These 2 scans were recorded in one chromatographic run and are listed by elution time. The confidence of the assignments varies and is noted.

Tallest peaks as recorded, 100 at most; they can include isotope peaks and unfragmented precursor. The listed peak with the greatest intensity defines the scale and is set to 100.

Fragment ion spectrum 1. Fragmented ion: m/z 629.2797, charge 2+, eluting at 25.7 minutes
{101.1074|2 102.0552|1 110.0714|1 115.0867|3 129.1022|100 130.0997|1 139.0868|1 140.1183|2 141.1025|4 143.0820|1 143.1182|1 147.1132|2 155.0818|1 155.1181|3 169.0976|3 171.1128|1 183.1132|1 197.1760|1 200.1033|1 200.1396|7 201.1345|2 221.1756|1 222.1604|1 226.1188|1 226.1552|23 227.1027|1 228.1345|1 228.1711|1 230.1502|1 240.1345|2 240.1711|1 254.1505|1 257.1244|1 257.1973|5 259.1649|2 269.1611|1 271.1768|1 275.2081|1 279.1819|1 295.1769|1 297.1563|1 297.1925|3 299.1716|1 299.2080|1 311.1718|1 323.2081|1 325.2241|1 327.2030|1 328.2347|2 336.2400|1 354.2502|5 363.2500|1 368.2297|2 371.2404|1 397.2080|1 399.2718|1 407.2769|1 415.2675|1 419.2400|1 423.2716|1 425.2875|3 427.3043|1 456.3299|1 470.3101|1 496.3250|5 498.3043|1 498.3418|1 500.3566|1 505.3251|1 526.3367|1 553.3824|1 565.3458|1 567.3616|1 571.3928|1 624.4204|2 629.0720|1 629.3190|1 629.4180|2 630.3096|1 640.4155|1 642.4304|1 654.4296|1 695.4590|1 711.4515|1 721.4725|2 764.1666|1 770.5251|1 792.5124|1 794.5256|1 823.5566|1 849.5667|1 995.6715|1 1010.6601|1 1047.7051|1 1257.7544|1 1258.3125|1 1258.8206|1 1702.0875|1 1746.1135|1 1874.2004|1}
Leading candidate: no confident match

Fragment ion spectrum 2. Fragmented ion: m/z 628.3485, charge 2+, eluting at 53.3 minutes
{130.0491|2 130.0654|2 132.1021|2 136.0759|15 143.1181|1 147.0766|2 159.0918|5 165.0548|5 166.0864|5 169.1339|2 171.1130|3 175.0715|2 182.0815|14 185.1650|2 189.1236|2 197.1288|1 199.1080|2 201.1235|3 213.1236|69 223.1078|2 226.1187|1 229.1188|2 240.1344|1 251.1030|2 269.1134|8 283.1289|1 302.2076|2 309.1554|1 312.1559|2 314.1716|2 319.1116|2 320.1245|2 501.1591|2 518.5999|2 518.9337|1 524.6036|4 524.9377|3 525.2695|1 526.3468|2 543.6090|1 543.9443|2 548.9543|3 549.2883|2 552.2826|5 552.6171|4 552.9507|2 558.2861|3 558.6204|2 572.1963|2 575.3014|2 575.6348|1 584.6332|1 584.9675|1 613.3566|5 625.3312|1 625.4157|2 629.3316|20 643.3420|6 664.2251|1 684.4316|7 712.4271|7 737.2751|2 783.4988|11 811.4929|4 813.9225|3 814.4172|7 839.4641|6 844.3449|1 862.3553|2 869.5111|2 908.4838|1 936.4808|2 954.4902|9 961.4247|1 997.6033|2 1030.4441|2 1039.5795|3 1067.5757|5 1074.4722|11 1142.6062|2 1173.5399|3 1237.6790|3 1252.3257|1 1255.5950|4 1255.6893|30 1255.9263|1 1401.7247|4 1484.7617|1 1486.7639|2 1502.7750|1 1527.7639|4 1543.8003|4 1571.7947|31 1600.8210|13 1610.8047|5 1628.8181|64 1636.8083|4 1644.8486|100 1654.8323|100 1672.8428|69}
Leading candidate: (ac)-SEKKQPVDLGL
Match confidence: 0.90
Marked peaks:
m/z 130.0491: b1
m/z 132.1021: y1
m/z 171.1130: y2-H2O
m/z 189.1236: y2
m/z 302.2076: y3
m/z 613.3566: y6
m/z 625.3312: b5-H2O
m/z 643.3420: b5
m/z 839.4641: b7
m/z 869.5111: y8
m/z 936.4808: b8-H2O
m/z 954.4902: b8
m/z 997.6033: y9
m/z 1039.5795: a9
m/z 1067.5757: b9
m/z 1255.6893: p

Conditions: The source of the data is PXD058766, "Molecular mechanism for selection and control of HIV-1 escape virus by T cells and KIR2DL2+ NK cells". The study covers Homo sapiens and Human immunodeficiency virus 1. Recorded for this sample: strain: CD4.221-C*12:02; material: B lymphoblastoid cells; treatment: HIV-1 NL4-3 PolV472A infection; genotype: virus Pol V472A mutant; time: 3 days post infection; extract: HLA class I peptides (W6/32 immunoprecipitation); fraction: even fraction pool. Protease treatment was omitted before the peptides were measured. Acquisition was done on Q Exactive HF.